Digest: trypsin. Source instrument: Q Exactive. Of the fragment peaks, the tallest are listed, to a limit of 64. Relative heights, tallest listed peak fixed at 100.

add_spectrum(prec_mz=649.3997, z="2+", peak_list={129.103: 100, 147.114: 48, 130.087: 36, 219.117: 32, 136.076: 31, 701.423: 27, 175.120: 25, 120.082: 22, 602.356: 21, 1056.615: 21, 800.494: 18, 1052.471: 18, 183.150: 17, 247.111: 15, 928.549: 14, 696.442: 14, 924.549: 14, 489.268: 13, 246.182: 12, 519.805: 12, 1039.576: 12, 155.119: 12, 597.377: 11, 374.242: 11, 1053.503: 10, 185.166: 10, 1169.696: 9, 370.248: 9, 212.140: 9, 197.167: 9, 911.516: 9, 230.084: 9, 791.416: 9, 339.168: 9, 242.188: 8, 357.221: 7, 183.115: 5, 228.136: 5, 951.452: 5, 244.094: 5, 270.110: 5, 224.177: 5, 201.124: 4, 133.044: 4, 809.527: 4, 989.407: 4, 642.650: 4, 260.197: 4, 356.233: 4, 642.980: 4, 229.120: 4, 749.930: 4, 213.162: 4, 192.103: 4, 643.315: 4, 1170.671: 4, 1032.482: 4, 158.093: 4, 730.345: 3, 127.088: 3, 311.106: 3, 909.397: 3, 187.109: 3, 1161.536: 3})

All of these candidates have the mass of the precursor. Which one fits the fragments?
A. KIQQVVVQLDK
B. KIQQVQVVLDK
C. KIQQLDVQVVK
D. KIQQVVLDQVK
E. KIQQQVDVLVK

Answer: D, KIQQVVLDQVK. Count the b and y ions that match: 11 for A, 9 for B, 8 for C, 16 for D and 8 for E.

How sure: 99%
Peaks accounted for: {"129.103": "y1-H2O", "130.087": "y1-NH3", "147.114": "y1", "185.166": "internal-VL-CO", "201.124": "internal-LD-CO", "213.162": "internal-VL", "224.177": "b2-H2O", "228.136": "internal-QV", "229.120": "internal-LD", "242.188": "b2", "244.094": "internal-DQ", "246.182": "y2", "356.233": "y3-H2O", "357.221": "y3-NH3", "370.248": "b3", "374.242": "y3", "489.268": "y4", "519.805": "y9-H2O^2", "597.377": "b5", "602.356": "y5", "696.442": "b6", "701.423": "y6", "800.494": "y7", "809.527": "b7", "911.516": "y8-NH3", "924.549": "b8", "928.549": "y8", "1039.576": "y9-NH3", "1056.615": "y9", "1169.696": "y10"}